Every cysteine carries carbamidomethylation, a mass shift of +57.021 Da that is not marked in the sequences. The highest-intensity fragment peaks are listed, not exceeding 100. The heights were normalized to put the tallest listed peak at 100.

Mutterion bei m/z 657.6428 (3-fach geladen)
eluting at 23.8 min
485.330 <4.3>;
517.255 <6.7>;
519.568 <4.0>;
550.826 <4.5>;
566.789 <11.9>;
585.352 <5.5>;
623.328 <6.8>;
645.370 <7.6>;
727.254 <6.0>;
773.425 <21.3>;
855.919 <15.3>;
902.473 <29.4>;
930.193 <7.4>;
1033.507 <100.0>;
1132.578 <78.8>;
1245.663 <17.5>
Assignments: 517.255 y8++; 566.789 y9++; 623.328 y10++; 645.370 y5; 773.425 y6; 855.919 y14++; 902.473 y7; 1033.507 y8; 1132.578 y9; 1245.663 y10
Putative peptide: MEYGNMLVMEQENVKR [highly likely]
Chemical formula: C82H135N23O27S3
Calculated mass: 1969.9060 Da
Intensity explained: 90%
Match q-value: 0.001
Neutral mass: 1969.907 Da
Cleavage: one end was not made by the enzyme
Order not fixed by the main ion series: M1-E2, Y3-M6, E12-R16

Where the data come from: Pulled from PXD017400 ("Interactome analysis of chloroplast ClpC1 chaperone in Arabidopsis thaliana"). The sample was sourced from Arabidopsis thaliana. Sample conditions: material: rosette leaf, StrepTactin affinity eluate. The proteins were cleaved with trypsin. MS used: Q Exactive.